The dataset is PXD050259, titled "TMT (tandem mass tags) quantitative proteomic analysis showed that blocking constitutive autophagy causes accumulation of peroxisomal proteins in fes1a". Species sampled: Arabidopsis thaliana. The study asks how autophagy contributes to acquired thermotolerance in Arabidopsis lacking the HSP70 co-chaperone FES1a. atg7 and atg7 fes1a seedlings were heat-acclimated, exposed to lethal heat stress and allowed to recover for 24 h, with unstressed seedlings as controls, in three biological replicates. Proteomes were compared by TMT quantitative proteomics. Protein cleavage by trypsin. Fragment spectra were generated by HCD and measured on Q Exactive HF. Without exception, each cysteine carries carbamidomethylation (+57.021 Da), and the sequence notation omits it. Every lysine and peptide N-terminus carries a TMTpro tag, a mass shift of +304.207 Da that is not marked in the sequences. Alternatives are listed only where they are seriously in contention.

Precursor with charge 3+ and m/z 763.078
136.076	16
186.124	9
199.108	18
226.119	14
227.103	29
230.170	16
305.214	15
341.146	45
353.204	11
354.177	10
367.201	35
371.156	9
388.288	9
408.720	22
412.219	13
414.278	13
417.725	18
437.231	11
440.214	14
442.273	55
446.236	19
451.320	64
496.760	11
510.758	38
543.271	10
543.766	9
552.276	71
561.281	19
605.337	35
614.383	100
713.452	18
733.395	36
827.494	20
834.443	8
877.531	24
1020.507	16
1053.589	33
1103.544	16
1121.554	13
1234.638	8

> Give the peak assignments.
136.076 [immonium Y], 199.108 [internal-PE-CO], 227.103 [internal-PE], 305.214 [whole tag], 341.146 [internal-PEN], 367.201 [b3++], 408.720 [b4-H2O++], 414.278 [a1+], 417.725 [b4++], 437.231 [b5-H2O++], 440.214 [internal-PENV], 442.273 [b1+], 446.236 [b5++], 451.320 [y1+], 510.758 [b6++], 552.276 [b7-H2O++], 561.281 [b7++], 605.337 [b2+], 614.383 [y2+], 713.452 [y3+], 733.395 [b3+], 827.494 [y4+], 834.443 [b4+], 1020.507 [b6+], 1053.589 [y6+], 1103.544 [b7-H2O+], 1121.554 [b7+], 1234.638 [b8+]

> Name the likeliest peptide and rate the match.
HYQTGETLPENVYK (firm)

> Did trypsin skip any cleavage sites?
No missed cleavages.

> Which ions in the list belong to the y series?
y1, y2, y3, y4 and y6.